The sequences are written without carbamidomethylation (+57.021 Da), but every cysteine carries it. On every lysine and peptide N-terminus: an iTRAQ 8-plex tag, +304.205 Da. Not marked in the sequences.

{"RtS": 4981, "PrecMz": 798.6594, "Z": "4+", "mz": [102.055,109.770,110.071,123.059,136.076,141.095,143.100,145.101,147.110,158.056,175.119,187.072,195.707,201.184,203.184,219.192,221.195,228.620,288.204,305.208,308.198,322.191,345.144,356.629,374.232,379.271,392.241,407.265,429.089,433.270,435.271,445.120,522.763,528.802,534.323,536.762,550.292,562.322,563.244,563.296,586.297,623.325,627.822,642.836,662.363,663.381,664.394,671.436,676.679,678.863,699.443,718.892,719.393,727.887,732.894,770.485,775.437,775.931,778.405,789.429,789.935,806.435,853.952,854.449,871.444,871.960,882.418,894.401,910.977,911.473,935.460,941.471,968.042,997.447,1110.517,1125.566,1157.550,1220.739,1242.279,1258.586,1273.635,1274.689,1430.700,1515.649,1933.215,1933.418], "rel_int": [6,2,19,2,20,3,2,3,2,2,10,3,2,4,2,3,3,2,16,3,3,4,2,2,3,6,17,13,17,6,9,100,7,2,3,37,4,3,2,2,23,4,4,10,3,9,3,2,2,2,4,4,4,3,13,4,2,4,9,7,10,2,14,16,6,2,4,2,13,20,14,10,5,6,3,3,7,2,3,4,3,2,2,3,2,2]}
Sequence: QTYGNTREPLLENLTSEYDLDLFR (0.99)
PTMs: only the fixed ones
Chemical formula: C134[13C]7H219N36[15N]O47
Share of listed intensity explained: 33%
Bonds covered: 17 of 23
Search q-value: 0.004
Observed mass: 3190.608 Da
Order taken from the database: Y3-R7, P9-L10, S16-E17
Explained peaks:
* 136.076 = Y immonium
* 911.473 = b13(2+) isotope
* 854.449 = b12(2+) isotope
* 853.952 = b12(2+)
* 732.894 = b10(2+)
* 910.977 = b13(2+)
* 941.471 = y7
* 789.935 = b11(2+) isotope
* 175.119 = y1
* 435.271 = y3
* 778.405 = y6
* 663.381 = y5
* 789.429 = b11(2+)
* 1157.550 = y9
* 433.270 = b1
* 102.055 = E immonium
* 627.822 = b8(2+)
* 550.292 = y4
* 322.191 = y2
* 1258.586 = y10
* 664.394 = y5 isotope
* 305.208 = intact tag
* 534.323 = b2
* 563.296 = b7(2+)

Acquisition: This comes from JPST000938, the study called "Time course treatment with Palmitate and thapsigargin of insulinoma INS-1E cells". Species of origin: Rattus rattus. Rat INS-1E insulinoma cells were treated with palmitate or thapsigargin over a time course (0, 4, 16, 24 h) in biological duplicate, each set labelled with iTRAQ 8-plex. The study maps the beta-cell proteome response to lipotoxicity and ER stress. Sample details: material: INS-1E insulinoma cells; strain: INS-1E. Peptides were produced with trypsin as the protease. How were the spectra acquired? On LTQ Orbitrap Velos, using HCD.